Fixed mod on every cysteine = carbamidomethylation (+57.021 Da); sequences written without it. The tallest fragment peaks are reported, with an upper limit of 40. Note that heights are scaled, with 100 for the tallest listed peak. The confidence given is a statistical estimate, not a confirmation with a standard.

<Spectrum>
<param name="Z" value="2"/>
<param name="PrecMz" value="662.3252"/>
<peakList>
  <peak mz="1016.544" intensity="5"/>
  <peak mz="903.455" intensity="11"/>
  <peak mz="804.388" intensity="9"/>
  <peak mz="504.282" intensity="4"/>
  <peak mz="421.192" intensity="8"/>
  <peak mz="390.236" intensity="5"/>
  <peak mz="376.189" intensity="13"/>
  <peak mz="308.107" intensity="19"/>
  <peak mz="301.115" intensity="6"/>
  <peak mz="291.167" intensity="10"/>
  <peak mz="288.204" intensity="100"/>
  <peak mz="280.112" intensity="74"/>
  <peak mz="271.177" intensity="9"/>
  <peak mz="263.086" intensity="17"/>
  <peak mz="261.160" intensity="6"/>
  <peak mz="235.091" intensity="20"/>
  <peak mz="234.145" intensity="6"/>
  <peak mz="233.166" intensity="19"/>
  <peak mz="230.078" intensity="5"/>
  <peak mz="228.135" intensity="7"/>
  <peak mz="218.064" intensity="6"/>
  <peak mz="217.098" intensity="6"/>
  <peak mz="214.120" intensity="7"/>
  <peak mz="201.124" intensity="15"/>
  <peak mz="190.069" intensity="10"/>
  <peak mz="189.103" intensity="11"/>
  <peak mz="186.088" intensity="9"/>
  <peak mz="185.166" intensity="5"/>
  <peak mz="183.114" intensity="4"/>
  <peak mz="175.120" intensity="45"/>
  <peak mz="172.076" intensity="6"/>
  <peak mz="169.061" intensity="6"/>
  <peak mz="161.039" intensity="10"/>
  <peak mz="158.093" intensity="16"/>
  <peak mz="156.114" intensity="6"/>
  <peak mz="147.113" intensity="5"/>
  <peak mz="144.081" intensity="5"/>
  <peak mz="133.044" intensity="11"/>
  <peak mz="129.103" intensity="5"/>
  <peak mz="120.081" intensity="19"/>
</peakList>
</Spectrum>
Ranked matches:
1) CFIVNADNVGSK: firm
Mods: only the fixed ones
Elemental formula: C56H90N16O19S
Theoretical neutral mass: 1322.6289 Da
Precursor mass error: +5.3 ppm
Intensity explained: 35%
Measured neutral mass: 1322.636 Da
Marked peaks: y1 +K at 147.11 | y2 +S at 234.15 | y3 +G at 291.17 | y4 +V at 390.24 | y5 +N at 504.28 | y8 +NAD at 804.39 | y9 +V at 903.46 | y10 +I at 1016.54 | b2 +CF at 308.11 | b3 +I at 421.19 | y1-H2O at 129.10 | a1 at 133.04 | a2 at 280.11 | int. NAD at 301.12 | imm(F) at 120.08

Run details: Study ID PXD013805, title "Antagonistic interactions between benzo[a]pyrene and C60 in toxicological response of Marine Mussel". The origin of the sample is Mytilus galloprovincialis. Sample details: material: digestive gland. The enzyme used for digestion was trypsin. Tandem mass spectra were obtained on LTQ Orbitrap Velos.